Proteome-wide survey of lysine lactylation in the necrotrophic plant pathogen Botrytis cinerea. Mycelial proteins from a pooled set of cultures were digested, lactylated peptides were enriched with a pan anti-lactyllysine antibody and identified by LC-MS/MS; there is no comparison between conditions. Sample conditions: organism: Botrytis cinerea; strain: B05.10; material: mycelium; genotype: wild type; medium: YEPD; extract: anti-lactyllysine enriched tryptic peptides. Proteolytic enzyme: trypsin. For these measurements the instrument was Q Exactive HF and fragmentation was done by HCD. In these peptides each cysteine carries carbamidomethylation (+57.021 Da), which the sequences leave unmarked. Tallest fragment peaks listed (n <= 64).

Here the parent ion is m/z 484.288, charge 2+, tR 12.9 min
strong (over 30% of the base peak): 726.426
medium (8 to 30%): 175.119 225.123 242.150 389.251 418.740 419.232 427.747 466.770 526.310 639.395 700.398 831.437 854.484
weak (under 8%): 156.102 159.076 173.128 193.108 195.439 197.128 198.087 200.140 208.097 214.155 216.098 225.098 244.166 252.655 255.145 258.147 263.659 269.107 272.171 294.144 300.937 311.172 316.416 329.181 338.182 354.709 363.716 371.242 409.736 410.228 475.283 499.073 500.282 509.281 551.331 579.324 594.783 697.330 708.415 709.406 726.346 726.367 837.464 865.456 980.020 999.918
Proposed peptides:
1) IQSLHK(hib)R (strong, 90%)
Theoretical neutral mass: 966.5611 Da
Order not shown by the fragments: none
Marked peaks: 175.12 is y1, 389.25 is y2, 526.31 is y3, 639.40 is y4, 726.43 is y5, 363.72 is y5 2+, 854.48 is y6, 427.75 is y6 2+, 242.15 is b2, 329.18 is b3, 579.32 is b5, 371.24 is y2-H2O, 509.28 is y3-NH3, 708.42 is y5-H2O, 709.41 is y5-NH3, 354.71 is y5-H2O 2+, 837.46 is y6-NH3, 418.74 is y6-H2O 2+, 419.23 is y6-NH3 2+, 225.12 is b2-NH3, 311.17 is b3-H2O, 214.16 is a2, 551.33 is a5, 475.28 is precursor-H2O 2+, 198.09 is int(QS-H2O), 216.10 is int(QS), 338.18 is int(SLH)